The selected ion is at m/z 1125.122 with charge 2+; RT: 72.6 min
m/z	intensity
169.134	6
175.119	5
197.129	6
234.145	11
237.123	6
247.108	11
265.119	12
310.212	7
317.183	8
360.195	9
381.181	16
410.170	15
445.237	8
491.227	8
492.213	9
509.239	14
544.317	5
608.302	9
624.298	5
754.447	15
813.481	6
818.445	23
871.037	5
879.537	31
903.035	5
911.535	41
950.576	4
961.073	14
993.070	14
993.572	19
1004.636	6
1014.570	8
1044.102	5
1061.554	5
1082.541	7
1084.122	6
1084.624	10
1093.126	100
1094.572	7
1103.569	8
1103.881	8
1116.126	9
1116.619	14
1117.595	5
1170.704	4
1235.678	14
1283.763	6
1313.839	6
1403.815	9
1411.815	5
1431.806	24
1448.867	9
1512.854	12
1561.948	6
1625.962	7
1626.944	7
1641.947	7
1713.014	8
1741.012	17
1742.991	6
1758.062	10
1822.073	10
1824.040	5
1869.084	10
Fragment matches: y2 +SK (234.145), y3 +M(ox) (381.181), y4 +Q (509.239), y5 +V (608.302), y7 +PL (818.445), y9 +PV (1014.570), y11 +LR (1283.763), y12 +Q (1411.815), y13 +T (1512.854), y14 +L (1625.962), y14++ (813.481), y16 +PV (1822.073), y16++ (911.535), y17++ +Y (993.070), b2 +YT (265.119), b5 +YPV (624.298), b10 (1235.678), b12 +PV (1431.806), b14 +PL (1641.947), b15 +V (1741.012), b16 +Q (1869.084), y3-CH4SO (317.183), y4-H2O (491.227), y4-NH3 (492.213), y7-CH4SO (754.447), y9-CH4SO (950.576), y13-CH4SO (1448.867), y14-CH4SO (1561.948), y16-CH4SO (1758.062), y16-CH4SO++ (879.537), y16-NH3++ (903.035), y17-CH4SO++ (961.073), b2-H2O (247.108), b3-H2O (410.170), b9-H2O (1061.554), a2 (237.123), a12 (1403.815), a15 (1713.014), p-CH4SO++ (1093.126), p-H2O++ (1116.126), p-NH3++ (1116.619), int PV-CO (169.134), int PV (197.129), int PVL (310.212), int YPV (360.195), y17++ isotope (993.572)
Matches:
1) YTYPVLTQLRPVPLVQM(ox)SK, probability 99%
Mods: oxidation on M17
Chemical formula: C104H169N25O28S
Matched intensity: 84%
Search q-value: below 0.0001
Measured neutral mass: 2248.229 Da

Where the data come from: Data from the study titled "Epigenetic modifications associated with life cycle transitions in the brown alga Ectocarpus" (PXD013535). Sampled organism(s): Ectocarpus siliculosus. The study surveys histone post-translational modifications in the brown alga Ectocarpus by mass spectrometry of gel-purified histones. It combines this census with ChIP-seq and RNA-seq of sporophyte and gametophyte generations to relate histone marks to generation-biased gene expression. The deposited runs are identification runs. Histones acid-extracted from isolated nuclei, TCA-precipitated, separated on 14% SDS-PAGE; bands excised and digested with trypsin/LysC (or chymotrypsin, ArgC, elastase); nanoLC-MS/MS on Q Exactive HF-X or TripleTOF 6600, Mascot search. The sample: strain: Ec32; material: histones from isolated nuclei; extract: acid-extracted histones, SDS-PAGE gel band, protease digest. Cleaved with trypsin. The instrument in this experiment was Q Exactive HF-X; ions were fragmented by HCD.